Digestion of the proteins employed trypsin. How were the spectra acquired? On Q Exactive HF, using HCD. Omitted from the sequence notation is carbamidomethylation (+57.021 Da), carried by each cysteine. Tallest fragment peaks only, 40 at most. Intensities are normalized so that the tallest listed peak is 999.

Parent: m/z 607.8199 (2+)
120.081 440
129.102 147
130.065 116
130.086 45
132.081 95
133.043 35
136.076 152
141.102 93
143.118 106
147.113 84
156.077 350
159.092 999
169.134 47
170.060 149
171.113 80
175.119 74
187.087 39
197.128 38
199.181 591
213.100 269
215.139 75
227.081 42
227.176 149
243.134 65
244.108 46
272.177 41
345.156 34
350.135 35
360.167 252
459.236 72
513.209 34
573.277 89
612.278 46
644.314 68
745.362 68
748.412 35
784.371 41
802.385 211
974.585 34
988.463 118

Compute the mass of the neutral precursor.
Multiplying (m/z − 1.00728) by 2 gives a neutral mass of 1213.625 Da.

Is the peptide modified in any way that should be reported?
No modifications to list.

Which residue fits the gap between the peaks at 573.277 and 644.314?
The interval measures 71.037 and matches alanine (A), residue mass 71.037.

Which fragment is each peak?
120.08 = F immonium; 156.08 = y1; 159.09 = W immonium; 199.18 = a2; 213.10 = y2; 227.18 = b2; 244.11 = int(WG); 345.16 = int(WGT); 360.17 = y3; 459.24 = y4; 573.28 = y5; 644.31 = y6; 745.36 = y7; 784.37 = y8-H2O; 802.39 = y8; 988.46 = y9

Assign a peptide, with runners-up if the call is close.
LLWGTANVFGH (99%)